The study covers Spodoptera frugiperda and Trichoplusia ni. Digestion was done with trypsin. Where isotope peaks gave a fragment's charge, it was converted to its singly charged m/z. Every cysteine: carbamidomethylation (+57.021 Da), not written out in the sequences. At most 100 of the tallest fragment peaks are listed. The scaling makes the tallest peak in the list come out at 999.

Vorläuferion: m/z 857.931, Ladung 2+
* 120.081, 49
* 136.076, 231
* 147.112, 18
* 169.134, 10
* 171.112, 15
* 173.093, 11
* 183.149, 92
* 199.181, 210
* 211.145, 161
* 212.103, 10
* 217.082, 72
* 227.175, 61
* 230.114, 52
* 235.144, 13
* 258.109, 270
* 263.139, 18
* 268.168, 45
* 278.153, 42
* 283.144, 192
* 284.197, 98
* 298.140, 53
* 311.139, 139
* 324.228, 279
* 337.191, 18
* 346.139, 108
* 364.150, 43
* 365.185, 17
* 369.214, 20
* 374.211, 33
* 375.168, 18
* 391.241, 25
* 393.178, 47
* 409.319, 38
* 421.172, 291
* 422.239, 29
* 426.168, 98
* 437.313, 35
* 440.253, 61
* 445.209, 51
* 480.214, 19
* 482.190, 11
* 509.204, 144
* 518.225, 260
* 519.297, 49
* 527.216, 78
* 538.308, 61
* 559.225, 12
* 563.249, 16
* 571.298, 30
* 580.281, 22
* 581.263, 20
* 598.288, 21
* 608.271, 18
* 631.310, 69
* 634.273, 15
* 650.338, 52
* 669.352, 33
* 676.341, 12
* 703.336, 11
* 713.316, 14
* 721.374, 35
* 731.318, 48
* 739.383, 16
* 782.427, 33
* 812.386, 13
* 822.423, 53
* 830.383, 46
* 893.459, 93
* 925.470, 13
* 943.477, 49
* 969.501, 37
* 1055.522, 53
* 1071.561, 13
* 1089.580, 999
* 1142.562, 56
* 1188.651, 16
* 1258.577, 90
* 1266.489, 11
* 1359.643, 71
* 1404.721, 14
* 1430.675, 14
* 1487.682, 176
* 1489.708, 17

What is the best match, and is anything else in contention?
YFDTVPVATAMCVLK [firm, 99%]

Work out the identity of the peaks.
{"120.081": "imm(F)", "136.076": "imm(Y)", "147.112": "y1", "268.168": "internal PVA", "283.144": "a2", "311.139": "b2", "346.139": "internal FDT-H2O", "364.150": "internal FDT", "369.214": "internal PVAT", "375.168": "internal ATAM", "426.168": "b3", "440.253": "internal PVATA", "509.204": "b4-H2O", "519.297": "y4", "527.216": "b4", "608.271": "b5-H2O", "650.338": "y5", "721.374": "y6", "822.423": "y7", "893.459": "y8", "1071.561": "y10-H2O", "1089.580": "y10", "1188.651": "y11", "1404.721": "y13"}

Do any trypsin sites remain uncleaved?
No missed sites.